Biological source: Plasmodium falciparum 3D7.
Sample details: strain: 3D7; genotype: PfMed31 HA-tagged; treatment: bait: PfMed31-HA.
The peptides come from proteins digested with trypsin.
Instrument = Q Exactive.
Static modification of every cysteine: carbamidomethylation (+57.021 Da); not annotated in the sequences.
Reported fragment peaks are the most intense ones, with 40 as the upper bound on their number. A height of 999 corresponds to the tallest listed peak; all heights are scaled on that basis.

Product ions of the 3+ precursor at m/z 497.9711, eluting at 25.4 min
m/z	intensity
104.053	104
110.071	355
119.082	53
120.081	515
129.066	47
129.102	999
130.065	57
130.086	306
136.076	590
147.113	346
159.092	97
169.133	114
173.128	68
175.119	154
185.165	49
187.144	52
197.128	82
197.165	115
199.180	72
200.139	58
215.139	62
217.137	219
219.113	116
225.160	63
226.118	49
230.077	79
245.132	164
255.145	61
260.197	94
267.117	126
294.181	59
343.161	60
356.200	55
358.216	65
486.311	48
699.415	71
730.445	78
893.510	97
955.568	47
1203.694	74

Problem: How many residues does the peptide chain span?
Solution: It has 12 residues.

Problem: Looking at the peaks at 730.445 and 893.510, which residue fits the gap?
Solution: Here the gap is 163.065, a match for tyrosine (Y) with its residue mass of 163.063.

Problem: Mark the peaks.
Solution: 104.053 [imm M]; 129.102 [y1-H2O+]; 130.086 [y1-NH3+]; 136.076 [imm Y]; 147.113 [y1+]; 187.144 [y3++]; 225.160 [b2-NH3+]; 260.197 [y2+]; 343.161 [int. DNI]; 356.200 [b3-NH3+]; 358.216 [int. LMI]; 486.311 [b4+]; 730.445 [y6+]; 893.510 [y7+]

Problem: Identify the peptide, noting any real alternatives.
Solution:
1) KLMILYKDNILK: confident, 99%